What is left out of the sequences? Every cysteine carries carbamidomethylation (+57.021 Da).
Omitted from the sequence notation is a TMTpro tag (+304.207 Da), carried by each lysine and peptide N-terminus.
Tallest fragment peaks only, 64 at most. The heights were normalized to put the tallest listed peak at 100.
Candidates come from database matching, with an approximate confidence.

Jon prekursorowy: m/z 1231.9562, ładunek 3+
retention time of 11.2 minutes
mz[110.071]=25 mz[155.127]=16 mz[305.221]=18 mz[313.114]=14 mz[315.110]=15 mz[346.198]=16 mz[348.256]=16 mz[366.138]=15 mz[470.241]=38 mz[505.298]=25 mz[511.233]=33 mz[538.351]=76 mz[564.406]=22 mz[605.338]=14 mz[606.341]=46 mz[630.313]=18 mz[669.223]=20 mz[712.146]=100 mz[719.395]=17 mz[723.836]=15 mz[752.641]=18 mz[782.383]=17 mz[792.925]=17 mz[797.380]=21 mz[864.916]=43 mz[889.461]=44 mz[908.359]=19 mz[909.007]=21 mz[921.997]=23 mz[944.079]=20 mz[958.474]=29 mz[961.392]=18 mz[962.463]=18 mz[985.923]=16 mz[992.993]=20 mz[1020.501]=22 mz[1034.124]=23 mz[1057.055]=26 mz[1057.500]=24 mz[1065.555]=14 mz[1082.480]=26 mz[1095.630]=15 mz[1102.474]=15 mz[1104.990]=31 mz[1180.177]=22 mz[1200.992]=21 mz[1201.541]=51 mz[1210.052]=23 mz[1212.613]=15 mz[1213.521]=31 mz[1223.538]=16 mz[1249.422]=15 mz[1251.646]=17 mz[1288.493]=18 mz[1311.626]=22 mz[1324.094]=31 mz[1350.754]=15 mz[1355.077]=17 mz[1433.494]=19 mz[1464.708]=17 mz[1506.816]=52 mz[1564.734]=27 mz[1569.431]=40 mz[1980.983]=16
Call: EATPGEMENSITPGCPVIGVVNDNSEQLK
Probability: 0.90
Mods: only the fixed ones
Formula: C144[13C]14H259N37[15N]4O55S2
Mass error: -1.5 ppm
Matched intensity: 19%
Backbone bonds with an ion: 8 of 28
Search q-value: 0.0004
Precursor neutral mass: 3692.847 Da
Peaks accounted for: 505.298 [b(2)]; 564.406 [y(2)]; 606.341 [b(3)]; 889.461 [b(6)]; 1020.501 [b(7)]; 1057.055 [y(17)-NH3 2+]; 1065.555 [y(17) 2+]; 1251.646 [y(8)]; 1506.816 [y(11)]; 1564.734 [b(12)]

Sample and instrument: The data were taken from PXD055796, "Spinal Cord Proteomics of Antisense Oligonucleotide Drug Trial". The origin of the sample is Homo sapiens. Enzyme: trypsin. Mass spectrometer: Orbitrap Astral. Fragmentation method: HCD.